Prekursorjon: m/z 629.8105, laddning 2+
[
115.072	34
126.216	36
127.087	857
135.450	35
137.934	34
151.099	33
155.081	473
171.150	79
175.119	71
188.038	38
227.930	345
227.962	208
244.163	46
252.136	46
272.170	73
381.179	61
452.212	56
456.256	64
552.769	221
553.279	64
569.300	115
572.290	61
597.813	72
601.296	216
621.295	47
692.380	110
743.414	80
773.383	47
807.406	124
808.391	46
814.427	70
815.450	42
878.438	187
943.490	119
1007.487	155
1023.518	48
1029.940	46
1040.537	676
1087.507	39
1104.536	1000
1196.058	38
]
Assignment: GPPEADELM[Oxidation]KR
Conf.: 0.99
Runners-up: none close
PTMs: oxidation on M9; Precursor error: +3.3 ppm; Bond coverage: 7 of 10; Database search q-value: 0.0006; Observed mass: 1257.606 Da; Residues the ladder does not order: E7-K10
Fragment matches: 175.12: y1+ +R | 692.38: y5+ | 807.41: y6+ +D | 878.44: y7+ +A | 1007.49: y8+ +E | 1104.54: y9+ +P | 552.77: y9++ | 601.30: y10++ +P | 155.08: b2+ +GP | 252.14: b3+ +P | 381.18: b4+ +E | 452.21: b5+ +A | 943.49: y8-CH4SO+ | 1040.54: y9-CH4SO+ | 1087.51: y9-NH3+ | 569.30: y10-CH4SO++ | 127.09: a2+ | 597.81: precursor-CH4SO++ | 621.30: precursor-NH3++

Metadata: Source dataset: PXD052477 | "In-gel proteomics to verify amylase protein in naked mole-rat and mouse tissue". The study's record names Mus musculus and Heterocephalus glaber. Sample details: extract: in-gel tryptic digest. Protein digestion was performed with trypsin. Fragment spectra were generated by HCD and measured on Orbitrap Exploris 480.